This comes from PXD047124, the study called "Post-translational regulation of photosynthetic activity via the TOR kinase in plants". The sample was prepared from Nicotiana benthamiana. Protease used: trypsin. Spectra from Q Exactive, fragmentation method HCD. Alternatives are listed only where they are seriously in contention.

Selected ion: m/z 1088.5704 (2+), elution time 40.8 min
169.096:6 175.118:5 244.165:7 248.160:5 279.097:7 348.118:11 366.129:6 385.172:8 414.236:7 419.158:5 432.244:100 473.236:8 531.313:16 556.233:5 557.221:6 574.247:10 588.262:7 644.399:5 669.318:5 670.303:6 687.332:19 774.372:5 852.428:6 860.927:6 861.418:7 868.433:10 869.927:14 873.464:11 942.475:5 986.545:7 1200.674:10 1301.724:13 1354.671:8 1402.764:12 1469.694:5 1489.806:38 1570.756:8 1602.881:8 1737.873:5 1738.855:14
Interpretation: VDTGSNISTTLTLNDIVPSTK, probability 99%
PTMs: none | Molecular formula: C92H158N24O36 | Calculated mass: 2175.1271 Da | Error: -0.4 ppm | Share of listed intensity explained: 65% | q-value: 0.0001 | Measured neutral mass: 2175.126 Da
Annotation:
y2 248.160
y4-H2O 414.236
y4 432.244
y5 531.313
b6-H2O 556.233
b6-NH3 557.221
b6 574.247
y6 644.399
b7-H2O 669.318
b7-NH3 670.303
b7 687.332
b8 774.372
y8 873.464
y9 986.545
y11 1200.674
y12 1301.724
y13 1402.764
y14 1489.806
y15 1602.881